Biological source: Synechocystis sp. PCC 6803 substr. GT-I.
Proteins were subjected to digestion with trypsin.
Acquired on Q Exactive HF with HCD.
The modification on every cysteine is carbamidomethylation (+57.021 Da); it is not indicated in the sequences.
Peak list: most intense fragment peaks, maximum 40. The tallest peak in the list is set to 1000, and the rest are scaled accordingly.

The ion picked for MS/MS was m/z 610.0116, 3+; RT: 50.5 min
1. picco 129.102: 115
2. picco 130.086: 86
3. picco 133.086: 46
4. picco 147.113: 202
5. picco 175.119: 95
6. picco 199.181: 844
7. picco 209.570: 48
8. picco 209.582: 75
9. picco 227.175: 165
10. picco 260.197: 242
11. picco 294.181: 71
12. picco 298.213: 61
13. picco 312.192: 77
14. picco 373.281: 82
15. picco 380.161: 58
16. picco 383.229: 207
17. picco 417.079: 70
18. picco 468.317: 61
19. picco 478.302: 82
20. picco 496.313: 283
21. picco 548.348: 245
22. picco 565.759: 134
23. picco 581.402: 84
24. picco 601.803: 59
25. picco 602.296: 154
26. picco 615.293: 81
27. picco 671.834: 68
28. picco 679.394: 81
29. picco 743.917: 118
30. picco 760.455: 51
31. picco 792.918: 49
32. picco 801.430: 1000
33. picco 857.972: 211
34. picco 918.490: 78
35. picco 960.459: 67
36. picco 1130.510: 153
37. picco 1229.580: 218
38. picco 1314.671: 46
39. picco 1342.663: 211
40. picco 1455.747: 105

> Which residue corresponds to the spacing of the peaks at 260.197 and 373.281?
Measured gap 113.084 versus residue mass 113.084: a match to leucine or isoleucine (L/I).

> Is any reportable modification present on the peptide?
Yes, report deamidation on N3.

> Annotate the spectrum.
mz,ion
147.113,y1+ +K
260.197,y2+ +L
373.281,y3+ +I
548.348,y10++
679.394,y12++ +FD
743.917,y13++ +E
801.430,y14++ +N[Deamidated]
857.972,y15++ +I
227.175,b2+ +II
1455.747,b13+
129.102,y1-H2O+
130.086,y1-NH3+
792.918,y14-NH3++
199.181,a2+

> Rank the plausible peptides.
IIN[Deamidated]EFDVREPAAVILK
Assignment confidence: very high, 99%
Alternatives: none

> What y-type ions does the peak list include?
y1, y2, y3, y10, y12, y13, y14 and y15.

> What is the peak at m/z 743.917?
The m/z 743.917 peak is y13++, meaning the last 13 residues (EFDVREPAAVILK), charge 2+.

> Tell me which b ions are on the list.
b2 and b13.